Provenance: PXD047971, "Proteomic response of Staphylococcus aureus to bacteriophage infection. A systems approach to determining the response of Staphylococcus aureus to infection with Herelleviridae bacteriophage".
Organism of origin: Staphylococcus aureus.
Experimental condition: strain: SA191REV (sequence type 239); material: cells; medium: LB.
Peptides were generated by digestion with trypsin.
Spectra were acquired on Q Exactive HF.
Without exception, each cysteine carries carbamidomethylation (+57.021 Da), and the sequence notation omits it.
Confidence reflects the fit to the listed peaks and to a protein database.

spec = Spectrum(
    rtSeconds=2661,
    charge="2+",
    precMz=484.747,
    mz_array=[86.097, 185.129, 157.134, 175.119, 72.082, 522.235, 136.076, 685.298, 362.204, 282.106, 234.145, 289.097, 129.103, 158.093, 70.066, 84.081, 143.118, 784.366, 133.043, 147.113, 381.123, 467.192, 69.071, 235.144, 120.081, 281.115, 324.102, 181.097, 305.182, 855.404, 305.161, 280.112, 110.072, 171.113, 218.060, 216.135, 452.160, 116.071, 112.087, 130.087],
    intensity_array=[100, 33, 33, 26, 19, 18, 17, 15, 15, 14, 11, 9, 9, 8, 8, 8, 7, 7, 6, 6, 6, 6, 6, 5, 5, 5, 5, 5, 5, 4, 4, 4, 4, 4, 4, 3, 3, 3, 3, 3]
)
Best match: IAVYCGASK, secure, 99%
Chemical formula: C42H69N11O13S
Matched intensity: 76%
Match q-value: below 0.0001
Precursor neutral mass: 967.479 Da
Matched peaks: V immonium 72.082; K-NH3 immonium 84.081; L/I immonium 86.097; y1-H2O 129.103; y1-NH3 130.087; C(cam) immonium 133.043; Y immonium 136.076; int. AV-CO 143.118; y1 147.113; a2 157.134; int. AV 171.113; b2 185.129; y2-H2O 216.135; int. CG 218.060; y2 234.145; int. CGA 289.097; y3 305.182; int. YC 324.102; y4 362.204; int. YCG 381.123; int. YCGA 452.160; y5 522.235; y6 685.298; y7 784.366; y8 855.404